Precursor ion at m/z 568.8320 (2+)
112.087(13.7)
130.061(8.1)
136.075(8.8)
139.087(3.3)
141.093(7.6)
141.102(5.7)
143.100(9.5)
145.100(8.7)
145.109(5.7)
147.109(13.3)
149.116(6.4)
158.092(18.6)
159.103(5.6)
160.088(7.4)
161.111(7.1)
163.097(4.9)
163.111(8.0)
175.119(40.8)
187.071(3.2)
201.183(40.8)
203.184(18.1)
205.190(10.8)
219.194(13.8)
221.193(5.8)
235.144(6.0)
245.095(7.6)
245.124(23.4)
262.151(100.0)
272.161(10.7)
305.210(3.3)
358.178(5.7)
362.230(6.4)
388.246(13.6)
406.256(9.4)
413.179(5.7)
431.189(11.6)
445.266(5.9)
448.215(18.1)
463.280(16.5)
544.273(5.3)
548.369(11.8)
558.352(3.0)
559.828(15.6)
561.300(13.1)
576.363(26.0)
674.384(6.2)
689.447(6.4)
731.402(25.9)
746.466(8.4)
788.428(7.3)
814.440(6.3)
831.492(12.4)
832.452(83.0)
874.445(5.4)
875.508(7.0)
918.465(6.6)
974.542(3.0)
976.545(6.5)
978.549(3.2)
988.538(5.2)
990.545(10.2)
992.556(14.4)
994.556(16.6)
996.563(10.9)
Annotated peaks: 175.119 = y1 +R; 262.151 = y2 +S; 448.215 = y4 +GE; 561.300 = y5 +I; 674.384 = y6 +L; 731.402 = y7 +G; 406.256 = b1 +(+304.21)-T; 463.280 = b2 +G; 576.363 = b3 +L; 689.447 = b4 +I; 746.466 = b5 +G; 875.508 = b6 +E; 158.092 = y1-NH3; 245.124 = y2-NH3; 431.189 = y4-NH3; 544.273 = y5-NH3; 445.266 = b2-H2O; 558.352 = b3-H2O; 548.369 = a3; 559.828 = p-H2O(2+); 187.071 = int(GE); 112.087 = immonium R-NH3; 305.210 = whole tag
Top candidate: (+304.21)-TGLIGESR [confident]
Mods: an iTRAQ 8-plex tag on the N-terminus | Molecular formula: C41[13C]7H85N14[15N]O16 | Theoretical neutral mass: 1135.6504 Da | Bond coverage: 7 of 7 | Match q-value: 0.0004 | From protein: D-fructose 1,6-bisphosphatase class 2/sedoheptulose 1,7-bisphosphatase (MAE_30020, B0JKN5) | Location: 253-260 | Species: Microcystis aeruginosa

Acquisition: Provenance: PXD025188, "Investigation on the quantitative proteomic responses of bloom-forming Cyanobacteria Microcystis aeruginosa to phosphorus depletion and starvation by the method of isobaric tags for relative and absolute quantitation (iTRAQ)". Species sampled: Microcystis aeruginosa. Sample details: strain: FACHB-905; material: cells; medium: BG-11 with varied phosphorus; time: 7 days; mixed conditions: phosphorus 5.4 mg/L (2 replicates), 0.054 mg/L (3 replicates), 0 mg/L (3 replicates); fraction: SCX fraction 5. Digestion: trypsin. Fragmentation by HCD; spectra measured on Q Exactive HF.